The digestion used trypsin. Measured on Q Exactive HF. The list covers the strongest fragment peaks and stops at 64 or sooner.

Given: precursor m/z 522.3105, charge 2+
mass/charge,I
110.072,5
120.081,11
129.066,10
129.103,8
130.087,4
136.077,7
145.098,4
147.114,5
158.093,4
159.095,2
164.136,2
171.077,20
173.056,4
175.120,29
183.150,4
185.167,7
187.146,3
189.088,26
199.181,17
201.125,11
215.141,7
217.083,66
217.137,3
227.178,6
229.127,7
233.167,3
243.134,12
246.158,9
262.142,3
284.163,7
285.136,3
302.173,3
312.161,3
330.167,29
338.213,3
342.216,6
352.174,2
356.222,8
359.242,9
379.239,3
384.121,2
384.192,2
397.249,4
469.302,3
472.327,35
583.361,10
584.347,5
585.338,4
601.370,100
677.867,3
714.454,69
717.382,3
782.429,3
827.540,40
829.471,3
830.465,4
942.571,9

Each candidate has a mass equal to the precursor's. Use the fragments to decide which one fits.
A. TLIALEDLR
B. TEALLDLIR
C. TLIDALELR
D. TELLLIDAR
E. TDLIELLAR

E
Matches among the b and y ions: 4 for A, 2 for B, 5 for C, 3 for D and 10 for E.

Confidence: 0.99
Peak labels: y5 at 601.370 | y6 at 714.454 | b2 at 217.083 | y7 at 827.540 | y4 at 472.327 | b3 at 330.167 | y1 at 175.120 | a2 at 189.088 | int LI-CO at 199.181 | int IE at 243.134 | y5-H2O at 583.361 | y2 at 246.158 | y8 at 942.571 | y3 at 359.242 | int LIE at 356.222 | int IE-CO at 215.141 | y3-NH3 at 342.216 | int LI at 227.178 | y5-NH3 at 584.347 | y1-NH3 at 158.093 | a3 at 302.173 | int LIEL at 469.302 | b3-H2O at 312.161